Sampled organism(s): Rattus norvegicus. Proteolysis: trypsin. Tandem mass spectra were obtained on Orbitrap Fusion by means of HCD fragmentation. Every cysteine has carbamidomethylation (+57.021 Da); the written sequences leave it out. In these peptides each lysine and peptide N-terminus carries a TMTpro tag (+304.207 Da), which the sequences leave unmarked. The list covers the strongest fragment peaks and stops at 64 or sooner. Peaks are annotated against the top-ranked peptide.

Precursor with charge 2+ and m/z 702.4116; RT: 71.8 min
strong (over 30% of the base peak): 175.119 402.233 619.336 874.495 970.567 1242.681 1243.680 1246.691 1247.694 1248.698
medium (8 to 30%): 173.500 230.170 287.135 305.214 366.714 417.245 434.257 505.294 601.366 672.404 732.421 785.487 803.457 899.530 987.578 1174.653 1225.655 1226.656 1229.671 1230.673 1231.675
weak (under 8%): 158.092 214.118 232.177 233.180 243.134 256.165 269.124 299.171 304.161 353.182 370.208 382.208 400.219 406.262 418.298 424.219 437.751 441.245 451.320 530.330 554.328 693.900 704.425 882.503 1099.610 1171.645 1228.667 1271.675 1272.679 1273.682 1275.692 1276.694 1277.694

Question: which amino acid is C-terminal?
Arginine (R)

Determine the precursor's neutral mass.
That works out to 1402.809 Da: (m/z − 1.00728) × 2.

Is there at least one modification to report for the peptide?
None.

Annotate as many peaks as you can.
175.119 y1
304.161 y2
417.245 y3
530.330 y4
601.366 y5
672.404 y6
785.487 y7
899.530 y8
970.567 y9
434.257 b1
505.294 b2
619.336 b3
732.421 b4
803.457 b5
874.495 b6
987.578 b7
158.092 y1-NH3
287.135 y2-NH3
400.219 y3-NH3
882.503 y8-NH3
406.262 a1
704.425 a4
693.900 prec-NH3 2+
256.165 int(LAA)
299.171 int(ANL)
370.208 int(ANLA)
305.214 intact tag

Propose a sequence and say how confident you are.
- EANLAAIIER (99%)

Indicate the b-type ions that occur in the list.
b1, b2, b3, b4, b5, b6 and b7.

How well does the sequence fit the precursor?
Error in ppm: -1.3 (calculated m/z 702.4125).

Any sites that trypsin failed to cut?
No missed sites.